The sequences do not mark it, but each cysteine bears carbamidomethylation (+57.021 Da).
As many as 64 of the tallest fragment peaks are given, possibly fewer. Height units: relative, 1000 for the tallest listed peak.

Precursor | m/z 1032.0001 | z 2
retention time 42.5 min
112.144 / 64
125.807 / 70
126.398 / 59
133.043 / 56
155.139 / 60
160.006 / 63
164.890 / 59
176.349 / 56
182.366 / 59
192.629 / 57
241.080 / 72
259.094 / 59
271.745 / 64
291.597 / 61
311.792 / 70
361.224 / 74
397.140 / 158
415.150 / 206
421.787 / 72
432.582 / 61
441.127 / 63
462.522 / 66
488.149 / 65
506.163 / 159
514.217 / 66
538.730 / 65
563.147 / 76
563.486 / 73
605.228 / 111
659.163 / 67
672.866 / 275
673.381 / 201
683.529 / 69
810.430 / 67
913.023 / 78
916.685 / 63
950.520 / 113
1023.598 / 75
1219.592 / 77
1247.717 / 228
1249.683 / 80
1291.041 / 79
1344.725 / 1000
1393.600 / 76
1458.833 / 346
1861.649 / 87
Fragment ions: 361.224 y3+, 950.520 y8+, 1344.725 y12+, 672.866 y12++, 259.094 b2+, 506.163 b4+, 605.228 b5+, 241.080 b2-H2O+, 488.149 b4-H2O+, 133.043 imm. C(cam)
Best match: (+42.01)-DTSCVNPPTVQNAYIVSR (0.90)
Mods: acetylation on the N-terminus
Mass error: +3.2 ppm
Bond coverage: 6 of 17
Organism: Homo sapiens
Observed mass: 2061.986 Da
Order not fixed by the main ion series: D1-T2, S3-C4, P7-V10, Q11-I15, V16-R18

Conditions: Source species: Homo sapiens. Digestion enzyme: trypsin. The fragments were produced by HCD.